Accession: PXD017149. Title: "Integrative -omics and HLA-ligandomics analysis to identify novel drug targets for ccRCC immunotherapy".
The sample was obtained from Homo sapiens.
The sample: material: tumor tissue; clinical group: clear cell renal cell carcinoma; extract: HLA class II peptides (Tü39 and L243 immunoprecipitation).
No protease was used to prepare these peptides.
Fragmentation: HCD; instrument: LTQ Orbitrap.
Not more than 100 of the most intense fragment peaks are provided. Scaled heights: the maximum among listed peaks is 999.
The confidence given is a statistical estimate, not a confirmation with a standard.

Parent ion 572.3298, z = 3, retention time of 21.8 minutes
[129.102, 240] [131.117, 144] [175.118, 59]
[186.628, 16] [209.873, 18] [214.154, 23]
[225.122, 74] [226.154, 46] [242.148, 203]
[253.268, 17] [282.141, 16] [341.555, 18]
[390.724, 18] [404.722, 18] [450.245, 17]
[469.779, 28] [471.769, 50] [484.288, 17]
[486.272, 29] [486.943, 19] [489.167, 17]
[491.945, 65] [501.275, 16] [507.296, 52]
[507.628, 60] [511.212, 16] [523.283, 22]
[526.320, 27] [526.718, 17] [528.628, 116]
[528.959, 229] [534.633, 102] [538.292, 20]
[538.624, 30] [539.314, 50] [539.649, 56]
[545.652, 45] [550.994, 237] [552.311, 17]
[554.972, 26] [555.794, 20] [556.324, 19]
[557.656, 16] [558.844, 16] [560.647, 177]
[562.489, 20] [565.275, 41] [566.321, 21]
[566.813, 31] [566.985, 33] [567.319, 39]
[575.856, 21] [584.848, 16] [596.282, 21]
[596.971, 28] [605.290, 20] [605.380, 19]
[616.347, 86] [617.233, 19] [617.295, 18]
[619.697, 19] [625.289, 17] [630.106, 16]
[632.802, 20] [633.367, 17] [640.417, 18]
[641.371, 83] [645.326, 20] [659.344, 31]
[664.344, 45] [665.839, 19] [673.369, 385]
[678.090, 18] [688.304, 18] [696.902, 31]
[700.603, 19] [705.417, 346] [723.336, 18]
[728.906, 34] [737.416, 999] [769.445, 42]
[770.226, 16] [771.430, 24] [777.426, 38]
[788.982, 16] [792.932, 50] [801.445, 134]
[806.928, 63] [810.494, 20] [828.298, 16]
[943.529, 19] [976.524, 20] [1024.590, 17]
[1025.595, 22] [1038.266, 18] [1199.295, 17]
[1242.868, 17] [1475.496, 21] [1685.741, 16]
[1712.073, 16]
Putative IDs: {"LQKNVRAQLVDM(+15.99)KR": 0.99}
Elemental formula: C72H131N25O21S | Precursor mass error: +0.2 ppm | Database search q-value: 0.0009 | Protein match: Fibrinogen alpha chain (FGA, P02671) | Location: 155-168 | Precursor neutral mass: 1713.968 Da | Order not fixed by the main ion series: M12-K13
Fragment annotation: {"y_1": 175.12, "a_2": 214.15, "b_2-NH3": 225.12, "b_2": 242.15, "y_3": 450.25, "b_8^2": 469.78, "b_4": 484.29, "y_12^3": 491.95, "y_4-CH4SO": 501.28, "b_9^2": 526.32, "y_13^3": 534.63, "precursor-CH4SO^3": 550.99, "y_4": 565.28, "precursor-H2O^3": 566.32, "y_9^2": 566.81, "y_9^2 iso1": 567.32, "b_10^2": 575.86, "y_10^2": 616.35, "b_11^2": 633.37, "y_11-CH4SO^2": 641.37, "y_5": 664.34, "y_11^2": 673.37, "y_12-CH4SO^2": 705.42, "y_12-NH3^2": 728.91, "y_12^2": 737.42, "y_13-CH4SO^2": 769.45, "y_6": 777.43, "y_13-NH3^2": 792.93, "y_13^2": 801.45, "b_7": 810.49, "y_8": 976.52}